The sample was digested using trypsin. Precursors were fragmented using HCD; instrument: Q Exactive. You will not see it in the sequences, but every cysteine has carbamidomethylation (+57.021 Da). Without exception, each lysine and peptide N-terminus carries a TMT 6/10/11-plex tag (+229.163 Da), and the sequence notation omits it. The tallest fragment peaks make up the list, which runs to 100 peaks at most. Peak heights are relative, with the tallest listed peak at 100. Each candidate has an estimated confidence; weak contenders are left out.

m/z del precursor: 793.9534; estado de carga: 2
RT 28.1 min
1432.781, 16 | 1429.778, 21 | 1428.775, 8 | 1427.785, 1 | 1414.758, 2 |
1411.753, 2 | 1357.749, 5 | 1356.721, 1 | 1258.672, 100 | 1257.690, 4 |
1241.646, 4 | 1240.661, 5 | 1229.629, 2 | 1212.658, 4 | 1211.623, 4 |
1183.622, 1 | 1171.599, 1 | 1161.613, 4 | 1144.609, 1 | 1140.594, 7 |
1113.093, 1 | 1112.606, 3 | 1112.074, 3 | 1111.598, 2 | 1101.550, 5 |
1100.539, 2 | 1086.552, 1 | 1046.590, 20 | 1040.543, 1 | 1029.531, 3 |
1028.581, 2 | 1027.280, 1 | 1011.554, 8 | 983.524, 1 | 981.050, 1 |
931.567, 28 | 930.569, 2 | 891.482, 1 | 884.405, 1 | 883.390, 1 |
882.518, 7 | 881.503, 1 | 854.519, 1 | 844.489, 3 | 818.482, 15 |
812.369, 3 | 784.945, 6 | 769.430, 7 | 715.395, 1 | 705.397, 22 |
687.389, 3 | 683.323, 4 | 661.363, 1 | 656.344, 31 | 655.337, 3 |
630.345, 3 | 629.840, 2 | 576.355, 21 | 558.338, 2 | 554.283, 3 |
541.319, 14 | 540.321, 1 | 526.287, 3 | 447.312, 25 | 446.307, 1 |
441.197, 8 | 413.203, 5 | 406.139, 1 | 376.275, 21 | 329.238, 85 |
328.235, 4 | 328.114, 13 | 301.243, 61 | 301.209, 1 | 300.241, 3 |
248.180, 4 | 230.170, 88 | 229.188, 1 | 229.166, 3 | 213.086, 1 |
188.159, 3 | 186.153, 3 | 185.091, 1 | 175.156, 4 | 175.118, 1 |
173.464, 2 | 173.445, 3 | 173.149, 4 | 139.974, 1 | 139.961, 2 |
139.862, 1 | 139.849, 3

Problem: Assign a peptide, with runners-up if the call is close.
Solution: VPDDLLEEAK
Conf.: very high

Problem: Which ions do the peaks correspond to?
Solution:
* 185.091 = internal PD-CO
* 213.086 = internal PD
* 230.170 = tag ion
* 301.243 = a1
* 328.114 = internal PDD
* 329.238 = b1
* 376.275 = y1
* 441.197 = internal PDDL
* 447.312 = y2
* 541.319 = b3
* 554.283 = internal PDDLL
* 558.338 = y3-H2O
* 576.355 = y3
* 629.840 = y9^2
* 630.345 = y9^2 iso1
* 656.344 = b4
* 683.323 = internal PDDLLE
* 687.389 = y4-H2O
* 705.397 = y4
* 769.430 = b5
* 784.945 = prec-H2O^2
* 818.482 = y5
* 854.519 = a6
* 882.518 = b6
* 931.567 = y6
* 1011.554 = b7
* 1028.581 = y7-H2O
* 1046.590 = y7
* 1112.606 = a8
* 1140.594 = b8
* 1161.613 = y8
* 1211.623 = b9
* 1240.661 = y9-H2O
* 1241.646 = y9-NH3
* 1258.672 = y9

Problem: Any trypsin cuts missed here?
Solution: Zero.

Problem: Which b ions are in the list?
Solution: b1, b3, b4, b5, b6, b7, b8 and b9.

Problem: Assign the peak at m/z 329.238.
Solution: Identity of m/z 329.238: b1 - the first residue (V), charge 1+.